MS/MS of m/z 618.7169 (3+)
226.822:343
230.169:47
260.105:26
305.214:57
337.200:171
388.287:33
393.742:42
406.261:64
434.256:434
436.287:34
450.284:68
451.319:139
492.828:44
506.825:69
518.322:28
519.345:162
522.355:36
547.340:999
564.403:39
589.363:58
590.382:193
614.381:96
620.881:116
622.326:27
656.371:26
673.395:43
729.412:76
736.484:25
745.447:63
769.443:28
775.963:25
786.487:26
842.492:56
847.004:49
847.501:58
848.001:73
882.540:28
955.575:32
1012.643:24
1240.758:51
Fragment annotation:
- b3^2+, 337.200
- y1, 451.319
- b8^2+, 620.881
- y2, 614.381
- y3, 729.412
- b6^2+, 506.825
- b5^2+, 450.284
- intact tag, 305.214
- y4, 842.492
- b8, 1240.758
- b3, 673.395
- b4^2+, 393.742
- y5, 955.575
- b4-17, 769.443
- b5-17, 882.540
- b3-17, 656.371
- b6, 1012.643
Peptide candidates: {"(+304.21)-RPDLILLDYK(+304.21)": "almost certain, 99%"}
Elemental formula: C74[13C]14H146N16[15N]4O22 | Error: +0.9 ppm | Source protein: Two-component response regulator (Bd0233, Q6MR66) | Location: 72-81 | Neutral mass: 1853.129 Da

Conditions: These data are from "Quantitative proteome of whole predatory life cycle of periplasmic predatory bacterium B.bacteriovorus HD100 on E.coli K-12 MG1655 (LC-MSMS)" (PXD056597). Taxon: Bdellovibrio bacteriovorus HD100. Conditions of this sample: strain: HD100 and K-12 MG1655; material: cell pellet; genotype: wild type; medium: Ca/HEPES buffer. Peptides were generated by digestion with trypsin. Data were collected on Orbitrap Fusion Lumos.